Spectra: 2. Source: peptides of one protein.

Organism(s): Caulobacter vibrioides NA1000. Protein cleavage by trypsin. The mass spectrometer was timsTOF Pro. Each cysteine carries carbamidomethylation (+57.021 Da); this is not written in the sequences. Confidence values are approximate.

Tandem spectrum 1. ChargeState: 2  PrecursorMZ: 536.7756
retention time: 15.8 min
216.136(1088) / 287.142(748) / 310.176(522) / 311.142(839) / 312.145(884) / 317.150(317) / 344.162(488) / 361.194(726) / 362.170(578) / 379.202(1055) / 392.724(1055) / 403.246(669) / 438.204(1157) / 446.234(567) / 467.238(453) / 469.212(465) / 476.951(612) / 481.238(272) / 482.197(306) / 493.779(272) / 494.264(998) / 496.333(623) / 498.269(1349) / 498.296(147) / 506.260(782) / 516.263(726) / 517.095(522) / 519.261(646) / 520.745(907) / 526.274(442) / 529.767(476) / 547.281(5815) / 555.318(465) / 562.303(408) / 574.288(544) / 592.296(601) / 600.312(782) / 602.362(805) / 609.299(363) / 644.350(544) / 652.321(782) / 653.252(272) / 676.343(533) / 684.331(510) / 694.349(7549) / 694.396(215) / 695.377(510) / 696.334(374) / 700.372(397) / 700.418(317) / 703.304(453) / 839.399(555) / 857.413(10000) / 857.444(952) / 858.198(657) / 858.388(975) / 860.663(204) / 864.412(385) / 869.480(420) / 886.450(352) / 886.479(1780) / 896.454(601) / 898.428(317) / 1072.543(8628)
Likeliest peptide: SKYFTGVDR (99%)
Peak labels:
216.136(1088) = b2 / 287.142(748) = unknown / 310.176(522) = unknown / 311.142(839) = unknown / 312.145(884) = unknown / 317.150(317) = unknown / 344.162(488) = unknown / 361.194(726) = unknown / 362.170(578) = b3-NH3 / 379.202(1055) = unknown / 392.724(1055) = unknown / 403.246(669) = unknown / 438.204(1157) = unknown / 446.234(567) = y4 / 467.238(453) = unknown / 469.212(465) = unknown / 476.951(612) = unknown / 481.238(272) = unknown / 482.197(306) = unknown / 493.779(272) = unknown / 494.264(998) = unknown / 496.333(623) = unknown / 498.269(1349) = unknown / 498.296(147) = unknown / 506.260(782) = unknown / 516.263(726) = unknown / 517.095(522) = unknown / 519.261(646) = unknown / 520.745(907) = unknown / 526.274(442) = unknown / 529.767(476) = unknown / 547.281(5815) = y5 / 555.318(465) = unknown / 562.303(408) = unknown / 574.288(544) = unknown / 592.296(601) = unknown / 600.312(782) = unknown / 602.362(805) = unknown / 609.299(363) = b5-H2O / 644.350(544) = unknown / 652.321(782) = unknown / 653.252(272) = unknown / 676.343(533) = y6-H2O / 684.331(510) = b6 / 694.349(7549) = y6 / 694.396(215) = unknown / 695.377(510) = unknown / 696.334(374) = unknown / 700.372(397) = unknown / 700.418(317) = unknown / 703.304(453) = unknown / 839.399(555) = y7-H2O / 857.413(10000) = y7 / 857.444(952) = unknown / 858.198(657) = unknown / 858.388(975) = unknown / 860.663(204) = unknown / 864.412(385) = unknown / 869.480(420) = unknown / 886.450(352) = unknown / 886.479(1780) = unknown / 896.454(601) = unknown / 898.428(317) = b8 / 1072.543(8628) = prec

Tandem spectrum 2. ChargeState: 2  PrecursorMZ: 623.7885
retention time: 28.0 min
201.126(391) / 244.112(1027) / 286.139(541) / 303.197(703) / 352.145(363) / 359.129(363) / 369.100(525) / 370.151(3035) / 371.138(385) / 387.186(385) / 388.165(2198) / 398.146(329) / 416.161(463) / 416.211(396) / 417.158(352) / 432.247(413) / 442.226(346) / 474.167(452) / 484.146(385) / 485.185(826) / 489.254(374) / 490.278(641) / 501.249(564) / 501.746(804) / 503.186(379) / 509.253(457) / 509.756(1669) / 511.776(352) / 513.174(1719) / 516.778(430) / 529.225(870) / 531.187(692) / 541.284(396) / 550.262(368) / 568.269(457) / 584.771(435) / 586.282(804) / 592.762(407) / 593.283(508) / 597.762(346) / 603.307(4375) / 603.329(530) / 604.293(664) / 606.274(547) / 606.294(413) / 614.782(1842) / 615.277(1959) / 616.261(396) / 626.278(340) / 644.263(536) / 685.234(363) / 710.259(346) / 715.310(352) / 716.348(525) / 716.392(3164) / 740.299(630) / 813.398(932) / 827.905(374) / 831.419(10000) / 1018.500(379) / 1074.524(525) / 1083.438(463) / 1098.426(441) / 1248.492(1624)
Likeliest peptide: GDGWDLNGEVGK (99%)
Peak labels:
201.126(391) = unknown / 244.112(1027) = unknown / 286.139(541) = int. GEV / 303.197(703) = y3 / 352.145(363) = unknown / 359.129(363) = unknown / 369.100(525) = unknown / 370.151(3035) = unknown / 371.138(385) = unknown / 387.186(385) = unknown / 388.165(2198) = unknown / 398.146(329) = b4-H2O / 416.161(463) = b4 / 416.211(396) = y8 2+ / 417.158(352) = unknown / 432.247(413) = y4 / 442.226(346) = unknown / 474.167(452) = unknown / 484.146(385) = unknown / 485.185(826) = unknown / 489.254(374) = unknown / 490.278(641) = unknown / 501.249(564) = unknown / 501.746(804) = unknown / 503.186(379) = a5 / 509.253(457) = y9 2+ / 509.756(1669) = unknown / 511.776(352) = unknown / 513.174(1719) = b5-H2O / 516.778(430) = unknown / 529.225(870) = unknown / 531.187(692) = b5 / 541.284(396) = unknown / 550.262(368) = unknown / 568.269(457) = unknown / 584.771(435) = unknown / 586.282(804) = y6-NH3 / 592.762(407) = unknown / 593.283(508) = unknown / 597.762(346) = unknown / 603.307(4375) = y6 / 603.329(530) = unknown / 604.293(664) = unknown / 606.274(547) = unknown / 606.294(413) = unknown / 614.782(1842) = prec-H2O 2+ / 615.277(1959) = prec-NH3 2+ / 616.261(396) = unknown / 626.278(340) = unknown / 644.263(536) = b6 / 685.234(363) = unknown / 710.259(346) = unknown / 715.310(352) = unknown / 716.348(525) = unknown / 716.392(3164) = y7 / 740.299(630) = b7-H2O / 813.398(932) = y8-H2O / 827.905(374) = unknown / 831.419(10000) = y8 / 1018.500(379) = unknown / 1074.524(525) = y10 / 1083.438(463) = b11-NH3 / 1098.426(441) = unknown / 1248.492(1624) = unknown

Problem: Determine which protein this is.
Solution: N-acetyl-glucosamine/N-acetyl-chitin oligosaccharide outer membrane transporter nagA (nagA, A0A0H3C6W8).

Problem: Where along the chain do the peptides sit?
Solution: GDGWDLNGEVGK (379-390), SKYFTGVDR (815-823).

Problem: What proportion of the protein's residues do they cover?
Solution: Residue count: 21 covered of 889 total (2%).